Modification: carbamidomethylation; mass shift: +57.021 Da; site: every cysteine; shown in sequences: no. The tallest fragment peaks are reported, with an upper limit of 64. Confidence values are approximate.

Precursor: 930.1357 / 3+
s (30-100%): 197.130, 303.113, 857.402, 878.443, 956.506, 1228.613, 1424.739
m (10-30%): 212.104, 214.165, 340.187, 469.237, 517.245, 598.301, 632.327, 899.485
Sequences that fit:
#1 AACLTVDPELFFPVGNTGPAVDQIEK	90%
Modified residues: only the fixed ones | Calculated mass: 2787.3789 Da | Bonds covered: 7 of 25 | Observed mass: 2787.385 Da | Stretches of unproven order: A1-C3, L4-T5, V6-F12, P13-V14, G15-T17, P19-V21, D22-K26
Assignments: 1424.739 (y14), 303.113 (b3), 956.506 (y9), 1228.613 (y12), 197.130 (int. PV), 340.187 (int. PEL), 899.485 (y8), 632.327 (y5), 598.301 (b6-H2O), 517.245 (b5)

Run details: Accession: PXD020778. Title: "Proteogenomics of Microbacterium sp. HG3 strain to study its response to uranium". The sample was sourced from Microbacterium sp. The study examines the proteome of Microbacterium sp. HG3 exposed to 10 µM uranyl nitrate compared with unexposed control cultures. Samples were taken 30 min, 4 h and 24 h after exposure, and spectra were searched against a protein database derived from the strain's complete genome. The sample: strain: HG3. Protein cleavage by trypsin. The data come from Q Exactive HF.